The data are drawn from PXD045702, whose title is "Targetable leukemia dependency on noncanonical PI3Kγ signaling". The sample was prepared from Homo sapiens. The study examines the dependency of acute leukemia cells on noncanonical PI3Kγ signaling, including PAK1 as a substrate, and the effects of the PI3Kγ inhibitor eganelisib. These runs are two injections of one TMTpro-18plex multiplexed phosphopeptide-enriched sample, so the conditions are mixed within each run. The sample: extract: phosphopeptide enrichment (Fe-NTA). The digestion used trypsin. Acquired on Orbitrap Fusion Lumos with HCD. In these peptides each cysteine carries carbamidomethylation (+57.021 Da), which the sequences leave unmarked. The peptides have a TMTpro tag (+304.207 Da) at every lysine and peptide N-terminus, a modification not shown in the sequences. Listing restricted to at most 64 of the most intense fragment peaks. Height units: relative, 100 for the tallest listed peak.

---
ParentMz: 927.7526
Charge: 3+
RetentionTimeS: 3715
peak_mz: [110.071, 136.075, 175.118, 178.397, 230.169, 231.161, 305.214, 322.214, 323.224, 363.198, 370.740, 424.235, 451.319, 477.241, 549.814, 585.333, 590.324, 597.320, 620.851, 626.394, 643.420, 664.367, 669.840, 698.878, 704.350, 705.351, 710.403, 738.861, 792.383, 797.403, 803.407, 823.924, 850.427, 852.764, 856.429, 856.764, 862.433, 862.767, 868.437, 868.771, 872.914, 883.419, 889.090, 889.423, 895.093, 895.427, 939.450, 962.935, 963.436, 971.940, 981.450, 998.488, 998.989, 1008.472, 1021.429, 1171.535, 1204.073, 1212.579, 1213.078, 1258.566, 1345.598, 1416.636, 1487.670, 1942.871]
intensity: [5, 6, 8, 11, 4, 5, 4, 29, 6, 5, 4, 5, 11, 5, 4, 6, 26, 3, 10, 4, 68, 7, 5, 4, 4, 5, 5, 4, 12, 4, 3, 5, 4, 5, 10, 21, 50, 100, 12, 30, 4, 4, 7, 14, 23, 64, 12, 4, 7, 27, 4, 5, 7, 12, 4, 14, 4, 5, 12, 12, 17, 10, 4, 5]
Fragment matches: {"643.420": "b3-H3PO4", "895.427": "precursor-H3PO4+++ isotope", "322.214": "b3-H3PO4++", "971.940": "y19-H3PO4++", "590.324": "y5", "895.093": "precursor-H3PO4+++", "1345.598": "y12-H3PO4", "1171.535": "y10-H3PO4", "939.450": "y8", "1008.472": "y9-H3PO4", "792.383": "y7", "1258.566": "y11-H3PO4", "620.851": "b10-H3PO4++", "1416.636": "y13-H3PO4", "175.118": "y1", "664.367": "b11-H3PO4++", "585.333": "b9-H3PO4++", "136.075": "immonium Y", "231.161": "b1++", "477.241": "y4", "1942.871": "y19-H3PO4", "363.198": "y3", "669.840": "b10++", "705.351": "y6", "704.350": "b11-H2O++", "370.740": "b4-H3PO4++", "872.914": "b14-H3PO4++", "305.214": "cleaved tag", "1487.670": "y14-H3PO4", "549.814": "b8-H3PO4++"}
Top candidate: RLS[+79.9663]PPSSSAASSYS[+79.9663]FSDLNSTR
Assignment confidence: 0.99
Modifications: phosphorylation on S3 and phosphorylation on S14
Formula: C105[13C]7H180N30[15N]2O46P2
Share of listed intensity explained: 52%
Cleavages seen: 9 of 21
Protein's organism: Homo sapiens
Order taken from the database: L2-A10, S11-S14, S20-T21